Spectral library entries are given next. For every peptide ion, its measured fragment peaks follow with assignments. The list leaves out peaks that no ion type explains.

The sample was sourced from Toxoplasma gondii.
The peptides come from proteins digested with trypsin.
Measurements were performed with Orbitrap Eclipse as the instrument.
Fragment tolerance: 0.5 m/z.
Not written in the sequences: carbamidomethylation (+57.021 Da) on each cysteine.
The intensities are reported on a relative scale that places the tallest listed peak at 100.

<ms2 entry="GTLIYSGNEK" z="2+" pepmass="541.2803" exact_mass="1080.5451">
<peak_mz>86.1 129.2 136.1 147.1 159.1 254.2 272.1 373.2 385.4 390.3 447.0 517.2 534.3 535.3 679.4 680.4 697.4 698.4 810.5 811.5 923.6</peak_mz>
<relInt>69 24 10 7 8 62 20 6 8 6 15 5 39 10 6 6 100 33 43 13 6</relInt>
<annotation>"L/I immonium" "y1-H2O" "Y immonium" "y1" "b2" "b3-H2O" "b3" "y3-NH3" "b4" "y3" "y4" "y5-NH3" "y5" "y5 iso1" "y6-H2O" "y6-NH3" "y6" "y6 iso1" "y7" "y7 iso1" "y8"</annotation>
</ms2>
Probability: 99%

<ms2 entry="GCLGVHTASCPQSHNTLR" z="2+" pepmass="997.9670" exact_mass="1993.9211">
<peak_mz>175.1 388.2 503.4 596.5 624.4 640.4 697.5 725.5 727.5 754.9 833.1 883.6 884.7 889.8 934.6 952.7 953.6 989.3 1043.5 1112.7 1199.7 1200.7 1270.7 1271.8 1371.8 1372.8 1508.9 1510.0</peak_mz>
<relInt>20 28 21 28 50 18 17 30 18 47 24 47 16 23 41 89 35 82 16 26 50 25 100 23 97 33 56 24</relInt>
<annotation>"y1" "b4" "y4" "a6" "b6" "y5" "a7" "b7" "y6" "y13^2" "y15^2" "b9" "b9 iso1" "y16^2" "y8-H2O" "y8" "y8 iso1" "precursor-H2O^2" "b10" "y9" "y10" "y10 iso1" "y11" "y11 iso1" "y12" "y12 iso1" "y13" "y13 iso1"</annotation>
</ms2>
Probability: 99%

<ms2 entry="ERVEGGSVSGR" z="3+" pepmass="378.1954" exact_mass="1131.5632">
<peak_mz>102.0 175.1 232.1 269.1 319.2 358.2 418.2 628.4 715.4 716.3</peak_mz>
<relInt>22 46 17 18 100 25 16 15 22 13</relInt>
<annotation>"a1" "y1" "y2" "b2-NH3" "y3" "b7^2" "y4" "b6" "b7" "b7 iso1"</annotation>
</ms2>
Probability: 99%